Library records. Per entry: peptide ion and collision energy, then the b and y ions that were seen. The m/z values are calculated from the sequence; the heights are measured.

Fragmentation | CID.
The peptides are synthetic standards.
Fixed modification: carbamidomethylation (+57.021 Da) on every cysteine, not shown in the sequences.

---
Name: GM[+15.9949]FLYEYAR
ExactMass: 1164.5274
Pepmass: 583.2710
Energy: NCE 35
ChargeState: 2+
peaks:
  - mz: 701.3253
    intensity: 100
    ann: "y5"
  - mz: 961.4778
    intensity: 67
    ann: "y7"
  - mz: 538.2620
    intensity: 42
    ann: "y4"
  - mz: 814.4094
    intensity: 38
    ann: "y6"
  - mz: 465.2166
    intensity: 35
    ann: "b4"
  - mz: 352.1326
    intensity: 32
    ann: "b3"
  - mz: 409.2194
    intensity: 20
    ann: "y3"
  - mz: 628.2800
    intensity: 18
    ann: "b5"
  - mz: 757.3225
    intensity: 12
    ann: "b6"
  - mz: 205.0641
    intensity: 11
    ann: "b2"
  - mz: 554.7603
    intensity: 7
    ann: "y8++"
  - mz: 920.3859
    intensity: 7
    ann: "b7"
  - mz: 246.1561
    intensity: 6
    ann: "y2"
  - mz: 351.1663
    intensity: 6
    ann: "y5++"
  - mz: 481.2425
    intensity: 6
    ann: "y7++"
  - mz: 991.4230
    intensity: 6
    ann: "b8"
  - mz: 175.1190
    intensity: 1
    ann: "y1"

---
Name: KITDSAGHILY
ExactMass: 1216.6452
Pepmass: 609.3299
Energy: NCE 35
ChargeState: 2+
peaks:
  - mz: 518.7929
    intensity: 100
    ann: "b10++"
  - mz: 462.2509
    intensity: 61
    ann: "b9++"
  - mz: 923.4945
    intensity: 27
    ann: "b9"
  - mz: 405.7089
    intensity: 23
    ann: "b8++"
  - mz: 810.4105
    intensity: 17
    ann: "b8"
  - mz: 295.1652
    intensity: 12
    ann: "y2"
  - mz: 458.2609
    intensity: 11
    ann: "b4"
  - mz: 976.4734
    intensity: 10
    ann: "y9"
  - mz: 760.3988
    intensity: 9
    ann: "y7"
  - mz: 1089.5575
    intensity: 6
    ann: "y10"
  - mz: 545.2930
    intensity: 3
    ann: "b5"
  - mz: 673.3515
    intensity: 3
    ann: "b7"
  - mz: 875.4258
    intensity: 3
    ann: "y8"
  - mz: 1036.5786
    intensity: 3
    ann: "b10"
  - mz: 408.2493
    intensity: 2
    ann: "y3"
  - mz: 602.3297
    intensity: 2
    ann: "y5"
  - mz: 182.0812
    intensity: 1
    ann: "y1"

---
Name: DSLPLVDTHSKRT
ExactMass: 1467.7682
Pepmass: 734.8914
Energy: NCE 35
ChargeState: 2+
peaks:
  - mz: 577.3198
    intensity: 100
    ann: "y10++"
  - mz: 677.3779
    intensity: 41
    ann: "y12++"
  - mz: 844.4272
    intensity: 23
    ann: "y7"
  - mz: 1153.6324
    intensity: 22
    ann: "y10"
  - mz: 675.3622
    intensity: 16
    ann: "b12++"
  - mz: 633.8619
    intensity: 11
    ann: "y11++"
  - mz: 943.4955
    intensity: 11
    ann: "y8"
  - mz: 729.4002
    intensity: 10
    ann: "y6"
  - mz: 491.2936
    intensity: 6
    ann: "y4"
  - mz: 628.3525
    intensity: 6
    ann: "y5"
  - mz: 472.2514
    intensity: 4
    ann: "y8++"
  - mz: 526.2871
    intensity: 4
    ann: "b5"
  - mz: 625.3555
    intensity: 4
    ann: "b6"
  - mz: 1056.5796
    intensity: 4
    ann: "y9"
  - mz: 597.3117
    intensity: 3
    ann: "b11++"
  - mz: 276.1666
    intensity: 2
    ann: "y2"
  - mz: 413.2031
    intensity: 2
    ann: "b4"
  - mz: 528.7935
    intensity: 2
    ann: "y9++"
  - mz: 1193.6161
    intensity: 2
    ann: "b11"
  - mz: 404.2616
    intensity: 1
    ann: "y3"
  - mz: 978.4891
    intensity: 1
    ann: "b9"

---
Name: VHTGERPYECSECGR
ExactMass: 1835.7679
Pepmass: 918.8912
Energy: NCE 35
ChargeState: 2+
peaks:
  - mz: 1157.4351
    intensity: 100
    ann: "y9"
  - mz: 768.2763
    intensity: 50
    ann: "y6"
  - mz: 1069.5061
    intensity: 43
    ann: "b9"
  - mz: 897.3189
    intensity: 42
    ann: "y7"
  - mz: 1445.6115
    intensity: 38
    ann: "b12"
  - mz: 657.2717
    intensity: 33
    ann: "y10++"
  - mz: 680.3475
    intensity: 28
    ann: "b6"
  - mz: 392.1711
    intensity: 26
    ann: "y3"
  - mz: 800.8276
    intensity: 20
    ann: "y13++"
  - mz: 750.3037
    intensity: 12
    ann: "y12++"
  - mz: 524.2463
    intensity: 9
    ann: "b5"
  - mz: 608.2457
    intensity: 9
    ann: "y5"
  - mz: 1662.6636
    intensity: 9
    ann: "b14"
  - mz: 869.3571
    intensity: 8
    ann: "y14++"
  - mz: 831.8354
    intensity: 7
    ann: "b14++"
  - mz: 940.4636
    intensity: 7
    ann: "b8"
  - mz: 1313.5361
    intensity: 7
    ann: "y10"
  - mz: 521.2137
    intensity: 5
    ann: "y4"
  - mz: 803.3246
    intensity: 5
    ann: "b13++"
  - mz: 338.1823
    intensity: 4
    ann: "b3"
  - mz: 1060.3822
    intensity: 4
    ann: "y8"
  - mz: 721.7930
    intensity: 3
    ann: "y11++"
  - mz: 1229.5367
    intensity: 3
    ann: "b10"
  - mz: 1316.5688
    intensity: 3
    ann: "b11"
  - mz: 658.7880
    intensity: 2
    ann: "b11++"
  - mz: 723.3093
    intensity: 2
    ann: "b12++"
  - mz: 777.4002
    intensity: 2
    ann: "b7"
  - mz: 579.2211
    intensity: 1
    ann: "y9++"
  - mz: 1605.6421
    intensity: 1
    ann: "b13"